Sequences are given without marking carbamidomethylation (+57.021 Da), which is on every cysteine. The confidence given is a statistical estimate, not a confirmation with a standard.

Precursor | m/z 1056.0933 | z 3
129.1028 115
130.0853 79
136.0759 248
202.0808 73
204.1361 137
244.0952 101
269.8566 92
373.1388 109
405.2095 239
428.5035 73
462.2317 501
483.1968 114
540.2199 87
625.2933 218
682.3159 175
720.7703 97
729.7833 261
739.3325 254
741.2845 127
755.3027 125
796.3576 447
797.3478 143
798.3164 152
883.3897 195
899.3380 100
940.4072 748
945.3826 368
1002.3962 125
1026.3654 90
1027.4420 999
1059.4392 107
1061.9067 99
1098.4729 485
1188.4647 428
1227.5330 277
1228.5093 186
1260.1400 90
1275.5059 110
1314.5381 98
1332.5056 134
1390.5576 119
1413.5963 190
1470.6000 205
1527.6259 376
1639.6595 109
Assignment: GSGGSHGGGSGFGGESGGSYGGGEEASGSGGGYGGGSGK (confidence 99%)
Matched intensity: 85%
Protein: Keratin, type I cytoskeletal 9 (KRT9, P35527)
Taxon: Homo sapiens
Measured neutral mass: 3165.258 Da
Termini: one end was not made by the enzyme
Order taken from the database: G1-G3, G4-H6, G8-S10, G18-Y20, G23-E24, G35-S37, G38-K39
Peaks accounted for: y13 = 1027.4420; y12 = 940.4072; y6 = 462.2317; y14 = 1098.4729; y10 = 796.3576; b15 = 1188.4647; y19 = 1527.6259; b12 = 945.3826; y15 = 1227.5330; b19-H2O^2+ = 729.7833; y9 = 739.3325; imm Y = 136.0759; y5 = 405.2095; y7 = 625.2933; y18 = 1470.6000; y11 = 883.3897; y17 = 1413.5963; y8 = 682.3159; b11 = 798.3164; y2 = 204.1361; b17 = 1332.5056; b10 = 741.2845; y19-H2O^2+ = 755.3027; b13 = 1002.3962; y1-H2O = 129.1028; b6 = 483.1968; b16 = 1275.5059; b20 = 1639.6595; b14 = 1059.4392; b7 = 540.2199; y1-NH3 = 130.0853; b3 = 202.0808

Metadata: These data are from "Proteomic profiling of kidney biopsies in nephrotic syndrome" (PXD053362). Species: Homo sapiens. Experimental condition: material: laser-microdissected kidney biopsy tissue (FFPE); clinical group: idiopathic nephrotic syndrome. The proteins were cleaved with trypsin. Peptides were fragmented with HCD and the spectra were recorded on Orbitrap Exploris 480.